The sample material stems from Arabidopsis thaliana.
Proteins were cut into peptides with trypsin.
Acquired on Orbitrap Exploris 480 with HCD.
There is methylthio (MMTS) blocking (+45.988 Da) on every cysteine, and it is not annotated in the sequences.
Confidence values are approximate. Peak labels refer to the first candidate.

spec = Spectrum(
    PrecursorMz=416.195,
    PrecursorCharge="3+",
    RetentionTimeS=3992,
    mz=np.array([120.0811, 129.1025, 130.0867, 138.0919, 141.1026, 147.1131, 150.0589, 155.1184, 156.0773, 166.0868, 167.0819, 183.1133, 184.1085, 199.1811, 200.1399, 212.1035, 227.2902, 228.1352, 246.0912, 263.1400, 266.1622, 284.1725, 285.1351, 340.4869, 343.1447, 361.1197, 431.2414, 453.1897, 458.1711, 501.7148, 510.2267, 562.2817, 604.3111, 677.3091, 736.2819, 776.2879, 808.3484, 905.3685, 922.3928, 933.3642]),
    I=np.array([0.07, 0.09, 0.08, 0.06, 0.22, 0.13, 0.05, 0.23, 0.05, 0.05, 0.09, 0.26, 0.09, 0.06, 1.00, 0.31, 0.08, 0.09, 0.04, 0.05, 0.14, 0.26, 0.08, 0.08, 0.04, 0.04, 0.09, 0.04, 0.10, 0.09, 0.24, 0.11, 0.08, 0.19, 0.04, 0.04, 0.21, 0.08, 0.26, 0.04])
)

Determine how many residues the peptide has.
10 residues in total.

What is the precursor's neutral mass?
That works out to 1245.563 Da: (m/z − 1.00728) × 3.

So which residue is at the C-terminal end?
Residue: lysine (K).

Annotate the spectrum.
immonium F at 120.08, y1-18 at 129.10, y1-17 at 130.09, y1 at 147.11, int. PN-28 at 184.11, a2 at 200.14, int. PN at 212.10, b2 at 228.14, int. NM at 246.09, y2-18 at 266.16, y2 at 284.17, int. FH at 285.14, y8(3+) at 340.49, int. PNM at 343.14, int. NMD at 361.12, y3 at 431.24, y7-17(2+) at 453.19, int. PNMD at 458.17, y8-17(2+) at 501.71, y8(2+) at 510.23, y4 at 562.28, y5 at 677.31, int. PNMDMF at 736.28, y6 at 808.35, y7-17 at 905.37, y7 at 922.39

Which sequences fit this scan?
NLPNMDMFHK
Confidence: firm